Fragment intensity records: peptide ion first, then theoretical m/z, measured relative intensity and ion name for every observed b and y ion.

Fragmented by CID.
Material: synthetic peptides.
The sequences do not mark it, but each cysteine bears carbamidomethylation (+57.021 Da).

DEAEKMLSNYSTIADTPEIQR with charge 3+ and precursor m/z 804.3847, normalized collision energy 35
245.077 11 b2
303.178 46 y2
316.114 23 b3
321.682 23 y5++
372.206 23 y6++
416.262 57 y3
429.719 23 y7++
445.157 34 b4
509.729 23 b9++
521.780 69 y9++
545.304 80 y4
572.304 69 y10++
573.251 46 b5
591.261 69 b10++
615.820 46 y11++
634.777 80 b11++
642.357 792 y5
685.301 115 b12++
697.352 57 y12++
704.292 115 b6
741.843 390 b13++
743.405 321 y6
754.373 11 y13++
777.361 919 b14++
817.376 126 b7
834.875 138 b15++
854.431 46 y15++
858.432 769 y7
885.399 999 b16++
904.408 80 b8
919.951 23 y16++
929.469 781 y8
933.925 23 b17++
983.999 23 y17++
998.446 34 b18++
1018.451 92 b9
1042.553 103 y9
1048.520 23 y18++
1054.988 46 b19++
1084.039 23 y19++
1119.018 103 b20++
1143.600 46 y10
1148.560 23 y20++
1181.514 80 b10
1230.632 11 y11
1268.546 69 b11
1369.594 92 b12
1482.678 57 b13

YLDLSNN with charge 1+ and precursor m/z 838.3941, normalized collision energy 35
247.104 20 y2
277.155 140 b2
334.136 350 y3
392.182 999 b3
447.220 330 y4
505.266 539 b4
562.247 500 y5
592.298 839 b5
675.331 30 y6
706.341 869 b6

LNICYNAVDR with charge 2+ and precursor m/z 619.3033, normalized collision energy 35
228.134 420 b2
290.146 150 y2
341.218 210 b3
389.214 150 y3
449.198 30 y7++
460.251 160 y4
501.249 140 b4
505.740 509 y8++
562.761 80 y9++
574.294 370 y5
664.312 90 b5
737.358 669 y6
778.355 50 b6
849.392 40 b7
897.388 999 y7
948.461 60 b8
1010.472 679 y8
1063.488 50 b9
1124.515 20 y9

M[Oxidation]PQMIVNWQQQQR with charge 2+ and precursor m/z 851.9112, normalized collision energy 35
303.178 70 y2
373.154 90 b3
431.236 160 y3
504.194 140 b4
543.776 30 y8++
559.295 350 y4
600.318 40 y9++
617.279 260 b5
665.838 10 y10++
687.353 440 y5
716.347 310 b6
729.867 210 y11++
778.394 60 y12++
830.390 170 b7
873.433 390 y6
987.476 999 y7
1016.469 110 b8
1086.544 759 y8
1144.528 100 b9
1199.628 340 y9
1272.586 70 b10
1330.668 290 y10
1400.645 50 b11
1458.727 40 y11
1528.703 70 b12

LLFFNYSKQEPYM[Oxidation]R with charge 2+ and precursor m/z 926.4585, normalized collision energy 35
582.270 999 y4
635.355 125 b5
711.313 375 y5
739.840 500 y11++
813.375 999 y12++
839.372 749 y6
869.917 125 y13++
885.451 749 b7
967.467 250 y7
1013.545 125 b8
1054.499 624 y8
1141.604 250 b9
1217.562 375 y9
1270.647 999 b10
1331.605 250 y10

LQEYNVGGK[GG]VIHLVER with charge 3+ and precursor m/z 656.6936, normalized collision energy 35
242.150 150 b2
304.162 70 y2
327.190 250 y5++
371.193 20 b3
383.732 190 y6++
403.230 180 y3
433.266 60 y7++
516.314 420 y4
534.256 50 b4
552.278 140 b9++
554.335 20 y8++
601.812 170 b10++
611.357 30 y10++
648.299 130 b5
653.373 20 y5
717.912 130 y12++
726.883 220 b12++
747.367 80 b6
766.457 470 y6
783.425 100 b13++
799.444 729 y13++
804.389 20 b7
832.960 130 b14++
861.410 40 b8
863.965 330 y14++
865.525 999 y7
897.481 150 b15++
927.995 100 y15++
1103.548 70 b9
1202.616 100 b10
1315.700 30 b11

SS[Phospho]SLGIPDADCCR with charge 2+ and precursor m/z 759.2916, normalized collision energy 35
342.070 20 b3
455.154 10 b4
495.180 20 y3
512.175 20 b5
588.760 60 y10++
610.207 50 y4
625.259 100 b6
632.276 30 y11++
681.244 30 y5
722.312 40 b7
893.324 999 y7
1006.408 30 y8
1063.430 100 y9
1176.514 10 y10

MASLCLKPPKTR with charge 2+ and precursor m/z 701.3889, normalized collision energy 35
276.167 20 y2
290.117 20 b3
402.709 30 b7++
403.201 20 b4
404.262 20 y3
420.277 10 y7++
500.292 80 y8++
501.314 60 y4
556.834 80 y9++
563.232 80 b5
563.809 20 b10++
598.367 999 y5
600.350 180 y10++
614.333 20 b11++
635.869 60 y11++
676.316 100 b6
726.462 200 y6
804.411 80 b7
839.546 120 y7
901.463 20 b8
999.577 110 y8
1112.661 10 y9
1126.611 40 b10
1199.693 20 y10
1227.659 30 b11

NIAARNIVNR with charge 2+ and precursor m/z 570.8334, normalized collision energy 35
175.119 293 y1
228.134 344 b2
289.162 138 y2
299.171 241 b3
370.208 69 b4
377.222 34 b7++
386.233 52 y6++
388.230 258 y3
421.751 86 y7++
426.756 34 b8++
457.270 258 y8++
483.778 34 b9++
501.314 224 y4
513.812 138 y9++
526.310 293 b5
615.357 689 y5
640.353 190 b6
753.437 344 b7
771.458 34 y6
842.495 34 y7
852.505 672 b8
913.533 52 y8
966.548 999 b9

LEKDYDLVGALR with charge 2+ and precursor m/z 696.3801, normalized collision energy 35
243.134 50 b2
288.203 180 y2
371.229 160 b3
372.224 40 y7++
416.262 20 y4
439.219 20 b7++
453.756 10 y8++
486.256 10 b4
488.753 10 b8++
511.269 10 y9++
515.330 10 y5
517.264 20 b9++
552.782 40 b10++
575.317 140 y10++
609.324 20 b11++
628.414 30 y6
639.838 999 y11++
649.319 20 b5
743.441 20 y7
764.346 20 b6
906.504 30 y8
1021.531 260 y9
1104.557 110 b10
1149.626 10 y10
1217.641 190 b11

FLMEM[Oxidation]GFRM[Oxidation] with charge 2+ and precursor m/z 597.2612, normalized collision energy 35
261.160 488 b2
263.626 119 y4++
322.154 297 y2
337.143 12 y5++
392.200 95 b3
401.665 36 y6++
467.185 880 y7++
469.223 131 y3
514.738 131 b8++
521.243 119 b4
523.727 285 y8++
526.244 500 y4
668.278 131 b5
673.280 523 y5
725.300 48 b6
802.322 690 y6
872.368 166 b7
933.363 999 y7
1028.469 738 b8
1046.447 36 y8

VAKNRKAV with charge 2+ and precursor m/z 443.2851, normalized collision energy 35
171.113 40 b2
189.123 20 y2
294.185 10 y5++
299.208 70 b3
317.218 30 y3
349.227 390 b6++
358.232 549 y6++
384.746 599 b7++
393.751 999 y7++
413.251 60 b4
473.319 30 y4
569.352 50 b5
587.362 240 y5
697.447 60 b6
715.457 120 y6
768.484 10 b7
786.494 50 y7